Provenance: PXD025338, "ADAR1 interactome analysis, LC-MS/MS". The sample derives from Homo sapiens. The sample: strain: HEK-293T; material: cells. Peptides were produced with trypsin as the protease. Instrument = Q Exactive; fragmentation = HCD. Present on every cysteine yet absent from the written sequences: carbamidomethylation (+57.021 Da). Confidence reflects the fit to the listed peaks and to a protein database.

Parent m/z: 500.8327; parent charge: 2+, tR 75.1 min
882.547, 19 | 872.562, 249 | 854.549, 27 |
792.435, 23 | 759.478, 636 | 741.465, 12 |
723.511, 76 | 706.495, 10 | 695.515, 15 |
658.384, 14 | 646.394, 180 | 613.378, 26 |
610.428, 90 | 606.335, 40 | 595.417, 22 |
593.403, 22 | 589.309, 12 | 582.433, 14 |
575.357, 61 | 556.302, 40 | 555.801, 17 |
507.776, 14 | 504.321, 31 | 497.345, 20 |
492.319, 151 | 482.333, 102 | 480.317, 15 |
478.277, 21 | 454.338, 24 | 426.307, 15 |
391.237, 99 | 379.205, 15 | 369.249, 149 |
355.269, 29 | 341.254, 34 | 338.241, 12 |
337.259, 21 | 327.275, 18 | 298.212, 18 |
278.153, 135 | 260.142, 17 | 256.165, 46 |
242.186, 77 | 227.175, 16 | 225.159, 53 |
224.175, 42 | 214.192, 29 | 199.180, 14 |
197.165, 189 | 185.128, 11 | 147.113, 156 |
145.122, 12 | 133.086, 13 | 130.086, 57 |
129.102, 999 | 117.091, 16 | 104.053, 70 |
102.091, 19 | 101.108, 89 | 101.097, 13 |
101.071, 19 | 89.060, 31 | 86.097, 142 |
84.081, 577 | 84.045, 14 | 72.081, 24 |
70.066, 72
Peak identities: y1+ +K (147.113); y2+ +M (278.153); y3+ +I (391.237); y4+ +I (504.321); y5+ +A (575.357); y6+ +A (646.394); y7+ +L (759.478); y8+ +I (872.562); b2+ +KI (242.186); b3+ +L (355.269); b4+ +A (426.307); b5+ +A (497.345); b6+ +I (610.428); b7+ +I (723.511); b8+ +M (854.549); y1-H2O+ (129.102); y1-NH3+ (130.086); y2-H2O+ (260.142); b2-H2O+ (224.175); b2-NH3+ (225.159); b3-H2O+ (337.259); b3-NH3+ (338.241); b5-NH3+ (480.317); b6-NH3+ (593.403); a1+ (101.108); a2+ (214.192); a3+ (327.275); a6+ (582.433); a7+ (695.515); prec-NH3++ (492.319); int LA (185.128); int IL-CO (199.180); int IL (227.175); int LAA (256.165); int ILA (298.212); int ILAA (369.249); imm K-NH3 (84.081); imm L/I (86.097); imm M (104.053)
Best hit: KILAAIIMK
How sure: confident, 99%
Other possibilities: nothing close
Mods: none
Chemical formula: C47H89N11O10S
Backbone bonds with an ion: 8 of 8
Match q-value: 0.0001
From protein: Double-stranded RNA-specific adenosine deaminase (ADAR, P55265)
Protein positions: 867-875
Measured neutral mass: 999.651 Da
Order not fixed by the main ion series: none
Another precursor seems to contribute: PSKGPLQSVQVFGR (3+), giving y3+ (379.205); y4+ (478.277); y5+ (606.335); y7+ (792.435)